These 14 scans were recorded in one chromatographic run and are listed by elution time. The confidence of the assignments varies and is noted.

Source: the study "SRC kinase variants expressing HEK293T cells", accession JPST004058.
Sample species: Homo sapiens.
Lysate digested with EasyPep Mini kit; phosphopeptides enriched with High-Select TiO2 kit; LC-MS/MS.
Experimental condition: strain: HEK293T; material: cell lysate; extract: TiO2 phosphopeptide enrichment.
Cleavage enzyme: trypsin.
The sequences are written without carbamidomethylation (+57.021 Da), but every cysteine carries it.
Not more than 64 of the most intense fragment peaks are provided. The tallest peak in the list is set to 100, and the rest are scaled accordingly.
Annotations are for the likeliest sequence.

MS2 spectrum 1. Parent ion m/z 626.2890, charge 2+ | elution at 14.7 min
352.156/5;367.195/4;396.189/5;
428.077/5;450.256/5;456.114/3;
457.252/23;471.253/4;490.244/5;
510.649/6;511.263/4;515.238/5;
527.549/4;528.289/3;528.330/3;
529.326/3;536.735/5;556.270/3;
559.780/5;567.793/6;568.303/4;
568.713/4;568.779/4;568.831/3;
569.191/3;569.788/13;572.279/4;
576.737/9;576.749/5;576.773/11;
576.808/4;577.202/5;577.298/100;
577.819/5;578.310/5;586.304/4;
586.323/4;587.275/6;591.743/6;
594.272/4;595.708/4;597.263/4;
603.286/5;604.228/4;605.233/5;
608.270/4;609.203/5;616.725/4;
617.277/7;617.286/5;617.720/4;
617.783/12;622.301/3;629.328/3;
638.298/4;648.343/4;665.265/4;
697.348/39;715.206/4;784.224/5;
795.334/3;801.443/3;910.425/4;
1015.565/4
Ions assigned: y4 457.252 | b9-H3PO4^2 490.244 | b4 515.238 | precursor-H3PO4^2 577.298 | precursor-H2O^2 617.277 | precursor-NH3^2 617.783 | b6-H3PO4 697.348 | b6 795.334
Match: RPCTIS[Phospho]PGQR (0.90)
PTMs: phosphorylation on S6
Calculated monoisotopic mass: 1250.5591 Da
Intensity explained: 43%
Protein's organism: Homo sapiens

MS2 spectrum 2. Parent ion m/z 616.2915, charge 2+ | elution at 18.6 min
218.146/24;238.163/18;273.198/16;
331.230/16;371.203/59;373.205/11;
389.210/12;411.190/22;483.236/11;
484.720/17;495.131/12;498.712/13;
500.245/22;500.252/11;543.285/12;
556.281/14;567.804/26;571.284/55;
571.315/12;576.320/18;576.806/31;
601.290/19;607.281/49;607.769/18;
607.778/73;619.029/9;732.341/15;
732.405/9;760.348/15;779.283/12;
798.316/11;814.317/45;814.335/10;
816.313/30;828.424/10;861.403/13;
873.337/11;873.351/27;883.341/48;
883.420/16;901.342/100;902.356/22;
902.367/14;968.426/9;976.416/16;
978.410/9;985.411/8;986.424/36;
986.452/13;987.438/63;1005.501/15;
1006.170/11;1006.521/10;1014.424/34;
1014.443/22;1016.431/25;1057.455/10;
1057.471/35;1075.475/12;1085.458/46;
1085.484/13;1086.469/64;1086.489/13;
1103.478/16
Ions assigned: y2 218.146 | b2-H2O 238.163 | y3 331.230 | b3 371.203 | b8-H2O^2 498.712 | b4 500.245 | a5 543.285 | b5 571.284 | precursor-H2O^2 607.281 | precursor-NH3^2 607.778 | y6 732.341 | b6 814.317 | a7 873.351 | b7-H2O 883.341 | b7 901.342 | y8 976.416 | b8 1014.424 | y9-H2O 1057.455 | a9 1057.471 | y9 1075.475 | b9 1085.458
Match: RVDEAY[Phospho]SLAK (0.99)
PTMs: phosphorylation on Y6
Calculated monoisotopic mass: 1230.5646 Da
Intensity explained: 49%
Protein's organism: Homo sapiens

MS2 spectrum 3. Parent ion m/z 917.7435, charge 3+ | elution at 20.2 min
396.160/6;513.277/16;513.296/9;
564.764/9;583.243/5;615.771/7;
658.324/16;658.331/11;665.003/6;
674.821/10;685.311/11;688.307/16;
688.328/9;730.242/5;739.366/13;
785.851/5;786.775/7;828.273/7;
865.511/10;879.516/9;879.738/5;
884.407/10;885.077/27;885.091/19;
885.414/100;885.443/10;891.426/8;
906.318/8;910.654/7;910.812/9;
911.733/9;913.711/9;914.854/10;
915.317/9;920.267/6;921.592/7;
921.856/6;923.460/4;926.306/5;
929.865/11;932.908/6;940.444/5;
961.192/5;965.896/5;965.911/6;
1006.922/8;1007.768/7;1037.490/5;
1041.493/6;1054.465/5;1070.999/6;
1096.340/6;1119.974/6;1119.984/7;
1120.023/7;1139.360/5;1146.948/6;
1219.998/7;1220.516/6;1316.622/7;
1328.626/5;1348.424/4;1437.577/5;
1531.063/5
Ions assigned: y5 513.277 | b12^2 658.324 | y7 739.366 | precursor-H3PO4^3 885.077 | precursor-H2O^3 911.733 | b19^2 1006.922 | y10 1054.465 | b21^2 1119.974 | y24^2 1219.998
Match: RREEGPPPPSPDGASS[Phospho]DAEPEPPSGR (0.35); else RREEGPPPPSPDGAS[Phospho]SDAEPEPPSGR (0.20)
Localization is not certain.

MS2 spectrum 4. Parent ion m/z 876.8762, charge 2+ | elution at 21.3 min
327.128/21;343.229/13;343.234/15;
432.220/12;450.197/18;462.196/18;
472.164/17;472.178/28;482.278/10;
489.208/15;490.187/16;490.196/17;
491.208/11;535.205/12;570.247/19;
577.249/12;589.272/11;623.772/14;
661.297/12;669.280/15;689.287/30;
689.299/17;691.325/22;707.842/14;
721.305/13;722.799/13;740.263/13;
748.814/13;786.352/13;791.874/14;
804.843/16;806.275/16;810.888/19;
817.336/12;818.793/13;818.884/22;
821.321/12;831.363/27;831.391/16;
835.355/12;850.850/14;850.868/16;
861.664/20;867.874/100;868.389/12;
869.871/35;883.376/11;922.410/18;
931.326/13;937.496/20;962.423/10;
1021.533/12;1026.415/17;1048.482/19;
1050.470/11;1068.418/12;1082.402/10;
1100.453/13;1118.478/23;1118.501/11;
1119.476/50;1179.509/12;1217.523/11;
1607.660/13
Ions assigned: b3-NH3 327.128 | y3 343.234 | internal SYQA 450.197 | b4-H2O 489.208 | b4-NH3 490.196 | y11^2 623.772 | b6-NH3 689.287 | y13^2 748.814 | y7 831.363 | precursor-H2O^2 867.874 | b9-NH3 1068.418 | y10 1118.478 | y14-NH3 1607.660
Match: QQSYQASEYASS[Phospho]PVK (0.70); else QQSYQASEYAS[Phospho]SPVK (0.15); else QQSYQASEY[Phospho]ASSPVK (0.05)
Localization is not certain.
Protein's organism: Homo sapiens

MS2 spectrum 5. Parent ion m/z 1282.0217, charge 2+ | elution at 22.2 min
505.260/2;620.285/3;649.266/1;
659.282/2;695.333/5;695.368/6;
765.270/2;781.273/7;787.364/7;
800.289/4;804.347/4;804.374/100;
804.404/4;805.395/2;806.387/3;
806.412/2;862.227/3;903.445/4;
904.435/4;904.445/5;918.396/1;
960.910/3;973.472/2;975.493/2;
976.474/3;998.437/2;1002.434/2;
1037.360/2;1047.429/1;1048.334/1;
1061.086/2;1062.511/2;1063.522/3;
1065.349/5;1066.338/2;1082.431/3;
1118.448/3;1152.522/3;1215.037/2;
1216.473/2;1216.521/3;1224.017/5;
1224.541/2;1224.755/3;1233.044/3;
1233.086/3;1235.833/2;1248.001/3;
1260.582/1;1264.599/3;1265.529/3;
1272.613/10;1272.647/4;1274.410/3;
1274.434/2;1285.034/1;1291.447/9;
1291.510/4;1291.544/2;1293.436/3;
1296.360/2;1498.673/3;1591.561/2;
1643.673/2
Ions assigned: y5 505.260 | y6 620.285 | y8 804.374 | y9 903.445 | y19^2 960.910 | a10 1037.360 | b10-NH3 1048.334 | b10 1065.349 | precursor-H3PO4^2 1233.044 | y13 1272.613 | b12-NH3 1274.410 | b12 1291.447 | y15 1498.673
Match: [Gln->pyro-Glu]-QENSSNSS[Phospho]PAPEPNSAVPSDGTEAK (0.70); else [Gln->pyro-Glu]-QENSSNS[Phospho]SPAPEPNSAVPSDGTEAK (0.15)
Localization is not certain.
Protein's organism: Homo sapiens

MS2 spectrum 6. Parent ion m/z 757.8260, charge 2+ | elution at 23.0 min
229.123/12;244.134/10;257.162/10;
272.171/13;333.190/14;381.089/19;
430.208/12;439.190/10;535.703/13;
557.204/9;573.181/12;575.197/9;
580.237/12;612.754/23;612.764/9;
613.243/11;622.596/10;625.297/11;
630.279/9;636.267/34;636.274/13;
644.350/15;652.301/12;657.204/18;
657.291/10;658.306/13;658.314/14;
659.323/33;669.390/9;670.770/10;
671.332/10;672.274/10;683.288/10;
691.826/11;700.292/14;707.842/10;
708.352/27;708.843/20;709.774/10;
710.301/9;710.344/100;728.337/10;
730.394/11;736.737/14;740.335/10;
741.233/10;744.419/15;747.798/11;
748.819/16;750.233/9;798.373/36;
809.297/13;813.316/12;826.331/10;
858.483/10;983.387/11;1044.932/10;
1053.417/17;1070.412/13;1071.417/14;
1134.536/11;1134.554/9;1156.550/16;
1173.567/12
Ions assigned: b2 381.089 | y7 644.350 | b4 657.204 | b12^2 670.770 | precursor-H3PO4^2 708.843 | precursor-H2O^2 748.819 | y11 1134.554
Match: Y[Phospho]HFEDVGGVQGAR (0.90)
PTMs: phosphorylation on Y1
Calculated monoisotopic mass: 1513.6351 Da
Intensity explained: 11%
Protein's organism: Homo sapiens

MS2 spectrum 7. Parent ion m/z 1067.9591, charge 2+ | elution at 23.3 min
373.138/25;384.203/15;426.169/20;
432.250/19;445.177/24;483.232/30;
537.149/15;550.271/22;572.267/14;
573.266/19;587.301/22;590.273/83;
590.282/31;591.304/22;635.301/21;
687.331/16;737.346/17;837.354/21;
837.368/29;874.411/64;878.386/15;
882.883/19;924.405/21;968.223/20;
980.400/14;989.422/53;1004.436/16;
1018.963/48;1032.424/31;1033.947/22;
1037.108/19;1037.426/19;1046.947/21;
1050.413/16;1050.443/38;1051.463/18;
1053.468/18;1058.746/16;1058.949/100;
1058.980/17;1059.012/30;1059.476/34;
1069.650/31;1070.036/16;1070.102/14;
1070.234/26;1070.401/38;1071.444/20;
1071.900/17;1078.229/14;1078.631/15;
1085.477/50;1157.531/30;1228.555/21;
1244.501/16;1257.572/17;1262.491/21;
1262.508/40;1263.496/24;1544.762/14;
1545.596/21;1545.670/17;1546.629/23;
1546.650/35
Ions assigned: b6-H2O 572.267 | b6 590.282 | y7 635.301 | b7 687.331 | y15^2 837.368 | y17^2 924.405 | y18-NH3^2 980.400 | precursor-H3PO4^2 1018.963 | y19^2 1032.424 | y10 1050.413 | precursor-H2O^2 1058.949 | b10 1085.477 | y12-H2O 1244.501 | b12 1257.572 | y12 1262.508
Match: ASESSKPWPDATY[Phospho]GTGSASR (0.85)
PTMs: phosphorylation on Y13
Calculated monoisotopic mass: 2133.9004 Da
Intensity explained: 28%
Protein's organism: Homo sapiens

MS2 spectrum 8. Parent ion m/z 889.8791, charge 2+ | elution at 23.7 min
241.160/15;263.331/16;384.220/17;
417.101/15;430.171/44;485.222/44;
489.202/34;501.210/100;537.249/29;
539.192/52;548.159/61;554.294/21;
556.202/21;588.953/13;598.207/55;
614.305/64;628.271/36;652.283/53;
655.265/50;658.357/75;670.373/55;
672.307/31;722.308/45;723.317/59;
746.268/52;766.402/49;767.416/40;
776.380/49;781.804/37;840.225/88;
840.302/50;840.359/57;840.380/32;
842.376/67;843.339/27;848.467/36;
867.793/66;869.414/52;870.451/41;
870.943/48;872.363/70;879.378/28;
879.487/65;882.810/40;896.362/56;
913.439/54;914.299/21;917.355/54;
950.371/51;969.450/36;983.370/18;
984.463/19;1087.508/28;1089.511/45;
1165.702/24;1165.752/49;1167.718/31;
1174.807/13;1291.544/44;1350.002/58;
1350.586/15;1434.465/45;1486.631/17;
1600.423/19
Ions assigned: b3 430.171 | y3 489.202 | b4 501.210 | b5 614.305 | y7 950.371 | y12 1486.631
Match: YEHALSQCSVDVY[Phospho]K (0.80); else YEHALS[Phospho]QCSVDVYK (0.05)
Localization is not certain.
Protein's organism: Homo sapiens

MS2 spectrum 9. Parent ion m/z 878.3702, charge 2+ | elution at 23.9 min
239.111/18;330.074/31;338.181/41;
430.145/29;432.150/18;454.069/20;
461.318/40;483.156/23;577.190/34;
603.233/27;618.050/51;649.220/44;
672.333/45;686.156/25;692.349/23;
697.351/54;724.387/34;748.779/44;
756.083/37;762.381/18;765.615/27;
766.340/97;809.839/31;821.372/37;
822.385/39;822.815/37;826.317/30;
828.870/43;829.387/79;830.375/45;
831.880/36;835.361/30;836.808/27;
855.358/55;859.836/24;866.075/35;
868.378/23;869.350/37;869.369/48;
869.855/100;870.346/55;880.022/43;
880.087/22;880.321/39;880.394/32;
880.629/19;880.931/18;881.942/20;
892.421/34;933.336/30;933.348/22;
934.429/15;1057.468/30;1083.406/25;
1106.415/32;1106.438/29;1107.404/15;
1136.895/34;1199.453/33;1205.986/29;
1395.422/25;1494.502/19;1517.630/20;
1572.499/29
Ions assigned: b2 239.111 | y2 338.181 | y6 766.340 | y14^2 809.839 | precursor-H3PO4^2 829.387 | y7-H3PO4 835.361 | precursor-H2O^2 869.369 | precursor-NH3^2 869.855 | b9-H3PO4 892.421 | y7 933.336 | y8-H3PO4 934.429 | y13 1517.630
Match: HTSGNNLVS[Phospho]PDTDYR (0.90)
PTMs: phosphorylation on S9
Calculated monoisotopic mass: 1754.7261 Da
Intensity explained: 25%
Protein's organism: Homo sapiens

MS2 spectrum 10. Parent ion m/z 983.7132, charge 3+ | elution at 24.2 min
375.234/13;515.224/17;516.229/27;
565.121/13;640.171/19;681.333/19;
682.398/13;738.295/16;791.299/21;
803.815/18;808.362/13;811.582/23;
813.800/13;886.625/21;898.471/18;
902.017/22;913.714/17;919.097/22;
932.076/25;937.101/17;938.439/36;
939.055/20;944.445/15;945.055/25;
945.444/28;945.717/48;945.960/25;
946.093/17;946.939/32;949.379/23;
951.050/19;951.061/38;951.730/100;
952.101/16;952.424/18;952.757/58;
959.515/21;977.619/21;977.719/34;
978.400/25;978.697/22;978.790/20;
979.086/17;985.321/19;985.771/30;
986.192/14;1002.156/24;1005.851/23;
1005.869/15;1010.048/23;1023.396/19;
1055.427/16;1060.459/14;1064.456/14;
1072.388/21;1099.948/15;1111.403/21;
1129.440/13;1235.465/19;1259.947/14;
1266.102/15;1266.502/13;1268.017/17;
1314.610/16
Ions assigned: nothing assigned
Match: no confident match

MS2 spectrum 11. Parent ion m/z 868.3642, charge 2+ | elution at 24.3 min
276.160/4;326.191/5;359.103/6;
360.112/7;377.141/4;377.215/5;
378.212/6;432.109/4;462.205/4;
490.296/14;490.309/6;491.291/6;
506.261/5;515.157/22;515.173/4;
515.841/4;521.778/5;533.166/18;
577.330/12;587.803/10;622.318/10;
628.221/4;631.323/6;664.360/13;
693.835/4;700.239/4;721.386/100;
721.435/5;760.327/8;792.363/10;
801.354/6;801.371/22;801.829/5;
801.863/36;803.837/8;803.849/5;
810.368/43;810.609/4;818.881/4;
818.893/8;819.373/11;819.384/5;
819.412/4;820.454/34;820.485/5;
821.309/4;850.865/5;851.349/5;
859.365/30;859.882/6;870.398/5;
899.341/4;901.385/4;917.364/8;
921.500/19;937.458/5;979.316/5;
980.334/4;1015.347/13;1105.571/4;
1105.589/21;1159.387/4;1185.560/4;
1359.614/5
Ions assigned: b3-H2O 359.103 | y3 377.215 | y4 490.296 | b5-H3PO4 533.166 | y5 577.330 | y12-H3PO4^2 587.803 | y13-H3PO4^2 631.323 | y6 664.360 | y7 721.386 | y14^2 760.327 | y15^2 803.837 | precursor-H3PO4^2 819.373 | y8 820.454 | precursor-H2O^2 859.365 | b9-H3PO4 917.364 | y9 921.500 | b9 1015.347 | y11 1105.589 | b11 1159.387 | y13 1359.614
Match: ESCSS[Phospho]PSTVGSSLTTR (0.95)
PTMs: phosphorylation on S5
Calculated monoisotopic mass: 1734.7132 Da
Intensity explained: 51%
Protein's organism: Homo sapiens

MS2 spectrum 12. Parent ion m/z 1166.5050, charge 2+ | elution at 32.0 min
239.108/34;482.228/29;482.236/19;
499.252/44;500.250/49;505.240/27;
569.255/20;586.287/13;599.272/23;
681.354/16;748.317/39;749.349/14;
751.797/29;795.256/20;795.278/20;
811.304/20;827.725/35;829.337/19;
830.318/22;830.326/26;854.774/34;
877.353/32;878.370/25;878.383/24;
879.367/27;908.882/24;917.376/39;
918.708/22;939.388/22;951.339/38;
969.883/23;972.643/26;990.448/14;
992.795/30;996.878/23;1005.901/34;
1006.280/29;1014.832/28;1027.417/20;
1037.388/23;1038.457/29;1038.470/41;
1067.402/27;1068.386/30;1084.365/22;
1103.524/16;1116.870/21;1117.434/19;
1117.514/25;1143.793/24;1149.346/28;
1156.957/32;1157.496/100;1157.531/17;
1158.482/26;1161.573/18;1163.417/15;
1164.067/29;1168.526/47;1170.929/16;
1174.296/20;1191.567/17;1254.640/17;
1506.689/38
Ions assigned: b4-NH3 482.228 | b4 499.252 | y4 505.240 | b5-NH3 569.255 | b5 586.287 | y6 748.317 | b6-H2O 811.304 | y7 877.353 | y15-NH3^2 908.882 | y15^2 917.376 | y8 990.448 | b8 1027.417 | y17^2 1038.457 | y9 1103.524 | precursor-H3PO4^2 1117.514 | precursor-H2O^2 1157.496
Match: QQIESY[Phospho]PTDSILEDQSDQR (0.90); else QQIESYPTDS[Phospho]ILEDQSDQR (0.05)
Localization is not certain.
PTMs: phosphorylation on Y6
Calculated monoisotopic mass: 2330.9904 Da
Intensity explained: 28%
Protein's organism: Homo sapiens

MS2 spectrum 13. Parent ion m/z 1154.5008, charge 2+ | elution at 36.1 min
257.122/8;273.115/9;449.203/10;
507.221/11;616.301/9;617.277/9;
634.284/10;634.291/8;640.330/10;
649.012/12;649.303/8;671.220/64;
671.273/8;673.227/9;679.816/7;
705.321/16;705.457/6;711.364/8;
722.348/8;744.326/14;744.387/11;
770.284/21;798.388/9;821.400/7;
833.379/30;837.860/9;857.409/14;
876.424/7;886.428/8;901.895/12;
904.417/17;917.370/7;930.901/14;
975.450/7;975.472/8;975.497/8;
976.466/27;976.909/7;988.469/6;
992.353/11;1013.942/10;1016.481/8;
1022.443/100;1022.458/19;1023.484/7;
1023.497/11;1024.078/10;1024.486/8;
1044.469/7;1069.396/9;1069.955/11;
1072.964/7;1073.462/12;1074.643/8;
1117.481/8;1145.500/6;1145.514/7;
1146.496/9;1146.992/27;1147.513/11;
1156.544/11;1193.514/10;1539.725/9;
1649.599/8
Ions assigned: internal GQA 257.122 | b4 449.203 | b6 634.284 | y5 671.220 | b7 705.321 | b8-H2O 744.326 | y6 770.284 | b9 833.379 | y16^2 837.860 | a10 876.424 | y17^2 901.895 | b10 904.417 | y7 917.370 | b11 975.450 | b20^2 988.469 | y20-NH3^2 1013.942 | y20^2 1022.443 | b12-H2O 1044.469 | y21^2 1072.964 | y21^2 13C 1073.462 | y9 1117.481 | precursor-H2O^2 1145.500
Match: YTPSGQAGAAASESLFVSNHAY[Phospho] (0.95)
PTMs: phosphorylation on Y22
Calculated monoisotopic mass: 2306.9845 Da
Intensity explained: 47%
Protein's organism: Homo sapiens

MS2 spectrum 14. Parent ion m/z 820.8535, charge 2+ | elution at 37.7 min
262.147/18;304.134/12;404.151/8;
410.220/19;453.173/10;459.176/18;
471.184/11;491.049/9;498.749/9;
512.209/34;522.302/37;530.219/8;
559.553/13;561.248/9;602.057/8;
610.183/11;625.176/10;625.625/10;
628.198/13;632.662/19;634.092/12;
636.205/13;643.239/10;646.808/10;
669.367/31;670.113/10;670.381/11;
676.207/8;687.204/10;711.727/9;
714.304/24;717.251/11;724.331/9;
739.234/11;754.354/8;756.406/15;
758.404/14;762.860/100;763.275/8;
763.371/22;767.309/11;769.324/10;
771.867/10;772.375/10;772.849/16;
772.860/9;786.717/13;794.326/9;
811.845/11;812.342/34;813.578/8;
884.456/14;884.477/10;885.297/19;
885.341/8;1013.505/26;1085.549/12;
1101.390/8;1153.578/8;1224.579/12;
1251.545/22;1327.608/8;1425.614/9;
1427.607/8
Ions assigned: y2 262.147 | b5-H3PO4 459.176 | y8-NH3^2 498.749 | y4 522.302 | b6-H3PO4 530.219 | b6-H2O 610.183 | b6 628.198 | y5 669.367 | b7-H2O 739.234 | y6 756.406 | precursor-H3PO4^2 771.867 | precursor-H3PO4^2 13C 772.375 | precursor-H2O^2 811.845 | precursor-NH3^2 812.342 | y7 884.456 | b8 885.297 | y8 1013.505 | b10-H2O 1101.390 | y10-H3PO4 1153.578 | y10 1251.545 | y12-H3PO4 1327.608 | y12 1425.614
Match: SQSSS[Phospho]AEQSFLFSR (0.75); else SQSS[Phospho]SAEQSFLFSR (0.15); else SQS[Phospho]SSAEQSFLFSR (0.05)
Localization is not certain.
Protein's organism: Homo sapiens